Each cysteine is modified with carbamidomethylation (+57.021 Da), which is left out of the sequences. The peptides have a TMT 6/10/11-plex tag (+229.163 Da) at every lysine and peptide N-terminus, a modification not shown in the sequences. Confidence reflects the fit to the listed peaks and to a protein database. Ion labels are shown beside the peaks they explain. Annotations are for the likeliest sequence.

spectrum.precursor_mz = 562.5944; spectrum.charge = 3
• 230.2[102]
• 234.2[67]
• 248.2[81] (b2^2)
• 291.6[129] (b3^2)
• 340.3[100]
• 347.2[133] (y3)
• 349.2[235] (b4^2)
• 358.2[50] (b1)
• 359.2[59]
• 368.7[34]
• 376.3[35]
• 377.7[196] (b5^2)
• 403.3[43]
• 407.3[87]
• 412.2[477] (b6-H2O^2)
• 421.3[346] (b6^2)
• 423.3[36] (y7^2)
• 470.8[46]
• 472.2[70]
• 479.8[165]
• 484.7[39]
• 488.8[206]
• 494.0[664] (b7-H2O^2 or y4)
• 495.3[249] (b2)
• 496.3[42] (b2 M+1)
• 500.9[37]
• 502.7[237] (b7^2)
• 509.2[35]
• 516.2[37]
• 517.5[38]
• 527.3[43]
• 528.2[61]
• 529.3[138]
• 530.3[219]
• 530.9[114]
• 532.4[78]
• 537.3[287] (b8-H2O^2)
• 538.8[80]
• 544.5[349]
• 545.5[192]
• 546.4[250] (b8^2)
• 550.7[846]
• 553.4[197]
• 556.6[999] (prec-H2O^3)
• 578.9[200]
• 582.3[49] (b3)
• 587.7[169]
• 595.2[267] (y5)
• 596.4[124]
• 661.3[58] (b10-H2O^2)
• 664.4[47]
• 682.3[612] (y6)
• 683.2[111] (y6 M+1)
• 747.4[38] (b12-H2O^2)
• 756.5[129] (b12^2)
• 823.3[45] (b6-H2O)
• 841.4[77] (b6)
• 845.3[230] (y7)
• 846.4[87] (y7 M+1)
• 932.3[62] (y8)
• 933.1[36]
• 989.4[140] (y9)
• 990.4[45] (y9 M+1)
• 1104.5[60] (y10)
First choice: QHSDGSYSTFGDR
Est. probability: 99%
Modified residues: only the fixed ones
Molecular formula: C68[13C]4H105N20[15N]O26
Calculated monoisotopic mass: 1684.7644 Da
Mass error: -1.8 ppm
Bonds covered: 10 of 12
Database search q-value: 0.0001
Observed mass: 1684.761 Da
Peptide ends: one end was not made by the enzyme
Order taken from the database: T9-F10, G11-D12

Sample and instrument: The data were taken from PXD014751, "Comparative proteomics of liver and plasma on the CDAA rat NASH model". Taxonomy: Rattus norvegicus. Conditions of this sample: strain: Han Wistar (RjHan:WI); time: 12 weeks on diet; diet: CDAA and CSAA animals mixed in one TMT plex. Protein digestion was performed with trypsin. Setup: Orbitrap Fusion Lumos, CID. Expect fragment mass errors of up to 0.5 m/z.